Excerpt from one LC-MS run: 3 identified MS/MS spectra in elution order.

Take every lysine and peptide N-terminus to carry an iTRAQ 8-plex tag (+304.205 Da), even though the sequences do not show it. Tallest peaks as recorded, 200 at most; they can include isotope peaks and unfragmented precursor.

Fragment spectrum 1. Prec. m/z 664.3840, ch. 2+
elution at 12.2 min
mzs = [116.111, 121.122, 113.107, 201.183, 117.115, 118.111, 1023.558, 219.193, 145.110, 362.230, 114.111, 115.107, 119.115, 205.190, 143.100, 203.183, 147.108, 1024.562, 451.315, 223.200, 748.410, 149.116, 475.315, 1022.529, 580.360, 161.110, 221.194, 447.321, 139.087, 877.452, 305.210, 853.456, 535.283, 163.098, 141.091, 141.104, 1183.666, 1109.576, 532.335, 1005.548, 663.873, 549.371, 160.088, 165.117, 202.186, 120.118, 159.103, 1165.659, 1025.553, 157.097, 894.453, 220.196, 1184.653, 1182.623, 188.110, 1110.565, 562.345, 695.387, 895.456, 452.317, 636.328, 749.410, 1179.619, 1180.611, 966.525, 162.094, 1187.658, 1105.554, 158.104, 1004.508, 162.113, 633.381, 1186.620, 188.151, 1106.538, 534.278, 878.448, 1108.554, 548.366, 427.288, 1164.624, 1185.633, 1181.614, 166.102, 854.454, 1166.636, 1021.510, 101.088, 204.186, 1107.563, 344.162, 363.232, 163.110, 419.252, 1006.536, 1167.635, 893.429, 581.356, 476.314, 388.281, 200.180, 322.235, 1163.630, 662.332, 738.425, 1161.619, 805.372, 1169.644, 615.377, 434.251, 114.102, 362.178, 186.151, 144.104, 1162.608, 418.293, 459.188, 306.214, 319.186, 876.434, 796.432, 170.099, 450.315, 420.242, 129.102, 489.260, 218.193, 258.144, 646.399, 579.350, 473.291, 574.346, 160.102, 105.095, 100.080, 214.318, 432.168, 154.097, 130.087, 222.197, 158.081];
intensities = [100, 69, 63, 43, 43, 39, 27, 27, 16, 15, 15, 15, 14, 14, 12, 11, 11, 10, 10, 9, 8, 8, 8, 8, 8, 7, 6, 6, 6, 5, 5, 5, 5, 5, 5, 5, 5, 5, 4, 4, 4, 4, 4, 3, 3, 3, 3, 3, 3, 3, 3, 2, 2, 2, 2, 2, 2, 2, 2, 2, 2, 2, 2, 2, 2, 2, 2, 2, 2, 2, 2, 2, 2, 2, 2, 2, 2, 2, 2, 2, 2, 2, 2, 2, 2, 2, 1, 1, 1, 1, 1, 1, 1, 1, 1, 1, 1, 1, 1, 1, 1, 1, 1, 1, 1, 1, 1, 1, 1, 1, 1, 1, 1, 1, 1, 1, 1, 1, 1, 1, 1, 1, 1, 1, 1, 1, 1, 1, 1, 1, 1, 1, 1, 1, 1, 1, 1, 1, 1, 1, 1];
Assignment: GLGTDEK
Confidence: confident, 99%
Other contenders: n/a
Monoisotopic mass: 1326.7605 Da
Fragment matches: 116.111 reporter ion | 121.122 reporter ion | 113.107 reporter ion | 117.115 reporter ion | 118.111 reporter ion | 362.230 b1 | 114.111 reporter ion | 115.107 reporter ion | 119.115 reporter ion | 451.315 y1 | 748.410 b5 | 475.315 b2 | 580.360 y2 | 447.321 a2 | 877.452 b6 | 305.210 whole tag | 853.456 y5 | 532.335 b3 | 120.118 reporter ion | 562.345 y2-H2O | 695.387 y3 | 452.317 y1 isotope | 749.410 b5 isotope | 966.525 y6 | 633.381 b4 | 878.448 b6 isotope | 854.454 y5 isotope | 363.232 b1 isotope | 476.314 b2 isotope | 615.377 b4-H2O | 114.102 reporter ion | 306.214 whole tag isotope | 796.432 y4

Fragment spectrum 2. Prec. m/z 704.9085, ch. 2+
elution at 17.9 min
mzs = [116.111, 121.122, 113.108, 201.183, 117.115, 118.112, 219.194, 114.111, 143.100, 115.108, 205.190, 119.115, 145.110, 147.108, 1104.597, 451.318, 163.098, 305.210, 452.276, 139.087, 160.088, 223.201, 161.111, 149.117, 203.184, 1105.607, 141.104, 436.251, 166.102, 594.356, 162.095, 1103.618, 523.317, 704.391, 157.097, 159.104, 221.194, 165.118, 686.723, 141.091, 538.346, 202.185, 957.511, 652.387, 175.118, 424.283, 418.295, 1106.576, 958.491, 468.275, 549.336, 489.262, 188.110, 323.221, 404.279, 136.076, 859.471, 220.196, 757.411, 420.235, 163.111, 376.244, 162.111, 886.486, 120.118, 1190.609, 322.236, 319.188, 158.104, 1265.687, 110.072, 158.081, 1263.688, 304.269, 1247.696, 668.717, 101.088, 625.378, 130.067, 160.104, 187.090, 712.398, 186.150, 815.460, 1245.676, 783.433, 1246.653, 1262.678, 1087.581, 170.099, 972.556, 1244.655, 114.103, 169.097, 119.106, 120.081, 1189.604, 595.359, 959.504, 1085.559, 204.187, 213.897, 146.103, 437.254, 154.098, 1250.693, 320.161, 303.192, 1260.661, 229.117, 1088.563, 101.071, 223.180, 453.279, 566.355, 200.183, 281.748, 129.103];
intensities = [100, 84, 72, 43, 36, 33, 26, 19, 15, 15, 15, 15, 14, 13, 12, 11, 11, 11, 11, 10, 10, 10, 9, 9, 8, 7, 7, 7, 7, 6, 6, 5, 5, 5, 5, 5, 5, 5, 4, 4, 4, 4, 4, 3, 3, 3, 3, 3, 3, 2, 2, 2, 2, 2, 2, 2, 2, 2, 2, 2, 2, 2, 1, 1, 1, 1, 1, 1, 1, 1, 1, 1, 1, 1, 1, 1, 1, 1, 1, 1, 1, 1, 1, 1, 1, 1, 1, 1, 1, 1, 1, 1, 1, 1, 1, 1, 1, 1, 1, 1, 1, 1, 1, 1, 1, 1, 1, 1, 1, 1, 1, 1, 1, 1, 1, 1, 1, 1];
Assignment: FAAYNSK
Confidence: fairly confident, 90%
Other contenders: n/a
Monoisotopic mass: 1407.7972 Da
Fragment matches: 116.111 reporter ion | 121.122 reporter ion | 113.108 reporter ion | 117.115 reporter ion | 118.112 reporter ion | 114.111 reporter ion | 115.108 reporter ion | 119.115 reporter ion | 451.318 y1 | 305.210 whole tag | 452.276 b1 | 594.356 b3 | 523.317 b2 | 538.346 y2 | 957.511 y6 | 652.387 y3 | 424.283 a1 | 958.491 b6 | 136.076 imm(Y) | 757.411 b4 | 886.486 y5 | 120.118 reporter ion | 815.460 y4 | 114.103 reporter ion | 119.106 reporter ion | 595.359 b3 isotope | 453.279 b1 isotope | 566.355 a3
Probable co-eluting peptide: MIYASSK, charge 2, m/z 704.41; its peaks: 549.336 b2 | 625.378 y3 | 712.398 b3 | 783.433 b4 | 972.556 y6

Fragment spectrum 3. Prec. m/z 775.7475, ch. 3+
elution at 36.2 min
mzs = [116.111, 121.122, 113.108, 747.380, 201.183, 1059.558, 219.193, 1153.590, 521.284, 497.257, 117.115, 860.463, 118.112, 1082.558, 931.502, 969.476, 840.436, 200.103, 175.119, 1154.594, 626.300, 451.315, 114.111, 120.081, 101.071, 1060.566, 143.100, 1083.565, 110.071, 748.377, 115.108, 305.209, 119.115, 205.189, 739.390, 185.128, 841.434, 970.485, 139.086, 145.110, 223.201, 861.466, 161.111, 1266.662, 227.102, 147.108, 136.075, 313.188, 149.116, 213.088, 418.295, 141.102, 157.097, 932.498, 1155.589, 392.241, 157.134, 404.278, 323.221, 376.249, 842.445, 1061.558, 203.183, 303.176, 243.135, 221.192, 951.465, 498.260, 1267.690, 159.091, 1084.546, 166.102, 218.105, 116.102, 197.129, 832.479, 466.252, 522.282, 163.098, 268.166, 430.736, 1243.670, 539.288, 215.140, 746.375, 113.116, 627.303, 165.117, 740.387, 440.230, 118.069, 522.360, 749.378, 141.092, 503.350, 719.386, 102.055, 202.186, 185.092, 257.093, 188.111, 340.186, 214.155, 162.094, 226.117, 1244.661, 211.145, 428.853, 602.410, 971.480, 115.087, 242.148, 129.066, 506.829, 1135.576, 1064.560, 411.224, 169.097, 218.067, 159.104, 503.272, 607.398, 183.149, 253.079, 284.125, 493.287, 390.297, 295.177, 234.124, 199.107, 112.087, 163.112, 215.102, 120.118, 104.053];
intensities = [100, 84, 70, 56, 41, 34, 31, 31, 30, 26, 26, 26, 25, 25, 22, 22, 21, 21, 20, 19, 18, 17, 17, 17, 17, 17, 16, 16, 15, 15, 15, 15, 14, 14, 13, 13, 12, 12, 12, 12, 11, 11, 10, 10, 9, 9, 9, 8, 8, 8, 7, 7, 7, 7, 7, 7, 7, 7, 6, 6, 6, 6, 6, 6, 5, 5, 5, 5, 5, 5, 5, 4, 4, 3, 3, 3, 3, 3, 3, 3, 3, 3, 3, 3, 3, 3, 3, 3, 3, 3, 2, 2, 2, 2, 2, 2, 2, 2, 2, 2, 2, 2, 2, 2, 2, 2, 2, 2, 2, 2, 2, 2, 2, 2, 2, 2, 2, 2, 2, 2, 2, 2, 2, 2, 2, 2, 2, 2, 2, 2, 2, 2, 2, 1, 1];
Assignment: SEPEIAQIALETLEGHQR
Confidence: confident, 99%
Other contenders: n/a
Monoisotopic mass: 2324.2279 Da
Fragment matches: 116.111 reporter ion | 121.122 reporter ion | 113.108 reporter ion | 747.380 b4 | 1059.558 b7 | 1153.590 y10 | 521.284 b2 | 497.257 y4 | 117.115 reporter ion | 860.463 b5 | 118.112 reporter ion | 1082.558 y9 | 931.502 b6 | 969.476 y8 | 840.436 y7 | 200.103 int. AQ | 175.119 y1 | 1154.594 y10 isotope | 626.300 y5 | 114.111 reporter ion | 101.071 imm(Q) | 1060.566 b7 isotope | 1083.565 y9 isotope | 110.071 imm(H) | 748.377 b4 isotope | 115.108 reporter ion | 305.209 whole tag | 119.115 reporter ion | 739.390 y6 | 185.128 int. IA | 841.434 y7 isotope | 970.485 y8 isotope | 861.466 b5 isotope | 1266.662 y11 | 227.102 int. EP | 313.188 int. IAQ | 932.498 b6 isotope | 1155.589 y10 2nd isotope | 392.241 b1 | 157.134 int. IA-CO | 303.176 y2 | 243.135 int. EI | 951.465 y8-H2O | 498.260 y4 isotope | 116.102 reporter ion | 197.129 int. TL-H2O | 1243.670 b9 | 215.140 int. TL | 113.116 reporter ion | 627.303 y5 isotope | 440.230 y3 | 749.378 b4 2nd isotope | 719.386 a4 | 102.055 imm(E) | 340.186 int. PEI | 214.155 int. QI-CO | 971.480 y8 2nd isotope | 242.148 int. QI | 1135.576 y10-H2O | 1064.560 y9-H2O | 411.224 int. PEIA | 503.272 b2-H2O | 493.287 a2 | 199.107 int. EP-CO | 112.087 imm(R-NH3) | 120.118 reporter ion

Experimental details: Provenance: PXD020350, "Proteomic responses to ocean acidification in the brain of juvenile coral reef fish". Material from Acanthochromis polyacanthus was analysed. The sample: material: whole brain; time: juvenile, 5 weeks old; extract: protein, tryptic peptides, SCX fractionated; mixed channels: control and elevated CO2 (short-term, long-term, inter-generational) for sensitive and tolerant parental phenotypes. The protease here was trypsin. Which instrument? Q Exactive HF.